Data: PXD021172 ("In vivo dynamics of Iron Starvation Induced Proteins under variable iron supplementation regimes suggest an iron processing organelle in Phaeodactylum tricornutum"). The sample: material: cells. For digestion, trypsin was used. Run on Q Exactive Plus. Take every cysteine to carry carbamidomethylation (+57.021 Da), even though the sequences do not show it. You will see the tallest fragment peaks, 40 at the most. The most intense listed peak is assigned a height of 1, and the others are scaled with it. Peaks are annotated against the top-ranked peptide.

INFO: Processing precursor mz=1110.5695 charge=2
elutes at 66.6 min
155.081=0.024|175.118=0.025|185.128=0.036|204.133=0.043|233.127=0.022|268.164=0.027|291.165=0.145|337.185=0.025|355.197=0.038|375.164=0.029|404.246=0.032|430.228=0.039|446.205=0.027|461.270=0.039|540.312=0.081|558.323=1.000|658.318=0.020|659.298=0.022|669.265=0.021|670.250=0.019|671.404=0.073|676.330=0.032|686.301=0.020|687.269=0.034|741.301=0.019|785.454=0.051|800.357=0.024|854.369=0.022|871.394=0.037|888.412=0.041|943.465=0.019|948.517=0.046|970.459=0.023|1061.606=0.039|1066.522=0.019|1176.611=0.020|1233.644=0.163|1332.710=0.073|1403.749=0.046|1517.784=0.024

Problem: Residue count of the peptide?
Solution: Residue count: 22.

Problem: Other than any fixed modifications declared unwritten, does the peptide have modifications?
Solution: None to report.

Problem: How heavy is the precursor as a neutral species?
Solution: Applying (m/z − 1.00728) × 2 yields 2219.124 Da.

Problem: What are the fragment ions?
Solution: y2 204.133, y3 291.165, y4 404.246, y5 461.270, y6 558.323, y7 671.404, y8 785.454, y9 948.517, y10 1061.606, y11 1176.611, y12 1233.644, y13 1332.710, y14 1403.749, y15 1517.784, b2 185.128, b9 888.412, y6-H2O 540.312, b7-NH3 686.301, b8-NH3 800.357, b9-NH3 871.394, b10-NH3 970.459, internal GP 155.081, internal IPG 268.164, internal PGLS 355.197, internal PYN 375.164

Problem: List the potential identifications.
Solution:
* IASNGPYNAVGDLYNIPGLSGK [99%]